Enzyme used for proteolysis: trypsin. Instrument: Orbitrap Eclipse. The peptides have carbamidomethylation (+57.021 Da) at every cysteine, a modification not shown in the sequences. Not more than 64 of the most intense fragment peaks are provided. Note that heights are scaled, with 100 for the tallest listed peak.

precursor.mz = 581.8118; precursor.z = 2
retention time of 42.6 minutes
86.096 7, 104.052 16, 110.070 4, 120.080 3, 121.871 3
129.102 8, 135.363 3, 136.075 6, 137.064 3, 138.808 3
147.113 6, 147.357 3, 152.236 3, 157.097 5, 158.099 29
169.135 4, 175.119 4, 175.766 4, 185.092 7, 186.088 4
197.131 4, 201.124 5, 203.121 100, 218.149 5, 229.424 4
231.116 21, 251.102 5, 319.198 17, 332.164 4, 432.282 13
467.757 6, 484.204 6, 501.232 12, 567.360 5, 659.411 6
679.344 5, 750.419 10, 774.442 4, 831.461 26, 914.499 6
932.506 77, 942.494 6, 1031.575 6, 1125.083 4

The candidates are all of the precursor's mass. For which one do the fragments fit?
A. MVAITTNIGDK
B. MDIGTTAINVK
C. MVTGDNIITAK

C, i.e. MVTGDNIITAK.

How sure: firm, 99%
Fragment assignments: y(1) = 147.11, y(2) = 218.15, y(3) = 319.20, y(4) = 432.28, y(6) = 659.41, y(7) = 774.44, y(8) = 831.46, y(9) = 932.51, y(10) = 1031.58, b(2) = 231.12, b(3) = 332.16, y(1)-H2O = 129.10, y(2)-NH3 = 201.12, y(9)-H2O = 914.50, a(2) = 203.12, imm L/I = 86.10, imm M = 104.05